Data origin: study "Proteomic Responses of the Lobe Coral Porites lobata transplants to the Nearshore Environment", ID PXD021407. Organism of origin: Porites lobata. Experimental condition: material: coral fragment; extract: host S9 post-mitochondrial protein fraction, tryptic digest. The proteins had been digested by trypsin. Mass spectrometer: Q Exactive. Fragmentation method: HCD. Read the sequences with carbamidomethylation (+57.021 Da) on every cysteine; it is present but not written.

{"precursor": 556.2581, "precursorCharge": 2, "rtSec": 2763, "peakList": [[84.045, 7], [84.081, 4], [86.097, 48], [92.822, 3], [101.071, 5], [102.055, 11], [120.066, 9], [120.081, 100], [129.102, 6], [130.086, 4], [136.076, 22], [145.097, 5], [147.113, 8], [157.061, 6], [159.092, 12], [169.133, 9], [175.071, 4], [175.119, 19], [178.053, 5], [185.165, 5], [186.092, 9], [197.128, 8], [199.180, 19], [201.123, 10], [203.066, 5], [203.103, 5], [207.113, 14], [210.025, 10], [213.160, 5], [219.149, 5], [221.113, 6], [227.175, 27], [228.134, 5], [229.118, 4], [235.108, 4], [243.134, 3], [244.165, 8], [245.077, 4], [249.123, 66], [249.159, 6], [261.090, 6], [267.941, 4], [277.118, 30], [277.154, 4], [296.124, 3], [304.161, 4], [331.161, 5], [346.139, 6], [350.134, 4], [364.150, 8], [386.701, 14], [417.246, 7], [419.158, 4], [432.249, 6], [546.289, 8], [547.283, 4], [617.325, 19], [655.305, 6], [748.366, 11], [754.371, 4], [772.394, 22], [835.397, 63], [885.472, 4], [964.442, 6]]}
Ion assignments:
- Imm-F, 120.081
- a_2, 249.123
- y_7, 835.397
- Imm-L/I, 86.097
- b_2, 277.118
- y_5, 617.325
- y_1, 175.119
- Imm-E, 102.055
- y_6, 748.366
- y_4, 546.289
- b_3, 364.150
- y_3, 417.246
- Imm-E-H2O, 84.045
- y_8, 964.442
- b_3-H2O, 346.139
- y_2, 304.161
- ESMA internal, 419.158
- EI internal, 243.134
First choice: FESMAEIER - very strong, 99%
PTMs: none
Precursor error: +0.1 ppm
Share of listed intensity explained: 55%
Backbone bonds with an ion: 8 of 8